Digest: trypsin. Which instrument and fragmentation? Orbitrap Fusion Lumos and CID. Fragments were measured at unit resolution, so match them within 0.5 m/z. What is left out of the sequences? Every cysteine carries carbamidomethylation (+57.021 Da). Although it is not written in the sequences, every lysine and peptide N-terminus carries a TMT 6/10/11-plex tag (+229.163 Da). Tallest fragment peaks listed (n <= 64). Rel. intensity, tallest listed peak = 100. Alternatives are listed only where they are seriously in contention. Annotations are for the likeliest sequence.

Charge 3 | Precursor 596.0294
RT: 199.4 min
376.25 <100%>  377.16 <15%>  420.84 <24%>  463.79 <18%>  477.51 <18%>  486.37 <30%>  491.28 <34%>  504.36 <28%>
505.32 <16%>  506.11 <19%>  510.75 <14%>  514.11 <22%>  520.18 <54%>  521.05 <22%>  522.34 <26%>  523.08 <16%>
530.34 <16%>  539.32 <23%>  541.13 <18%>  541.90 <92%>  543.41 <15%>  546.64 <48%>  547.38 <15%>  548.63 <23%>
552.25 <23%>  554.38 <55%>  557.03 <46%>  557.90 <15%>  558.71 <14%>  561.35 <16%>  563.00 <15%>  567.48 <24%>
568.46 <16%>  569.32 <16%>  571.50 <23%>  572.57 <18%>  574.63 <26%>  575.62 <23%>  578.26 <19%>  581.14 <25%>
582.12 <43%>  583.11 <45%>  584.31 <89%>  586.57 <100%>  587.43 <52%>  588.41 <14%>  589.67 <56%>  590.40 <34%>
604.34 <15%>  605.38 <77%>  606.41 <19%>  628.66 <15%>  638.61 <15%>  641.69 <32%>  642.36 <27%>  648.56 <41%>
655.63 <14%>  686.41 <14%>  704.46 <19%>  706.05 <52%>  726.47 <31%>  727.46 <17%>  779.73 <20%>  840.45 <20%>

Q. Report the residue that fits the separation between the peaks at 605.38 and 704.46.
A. The gap amounts to 99.08; the matching residue is valine (V) at residue mass 99.07.

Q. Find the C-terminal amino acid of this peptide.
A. That is lysine (K).

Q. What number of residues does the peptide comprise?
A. Residues: 12.

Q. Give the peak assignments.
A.
ion	m/z
y1 +K	376.25
y2 +Q	504.36
y3 +T	605.38
y4 +V	704.46
y7^2 +LNQ	530.34
b6	840.45
b6^2	420.84
b8^2 +NQ	541.90
b10^2 +VT	641.69
b11^2 +Q	706.05
prec-H2O^3	590.40
y1 iso1	377.16
y3 iso1	606.41

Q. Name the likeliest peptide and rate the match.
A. LLAEALNQVTQK, probability 99%

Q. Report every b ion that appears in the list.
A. b6, b8, b10 and b11.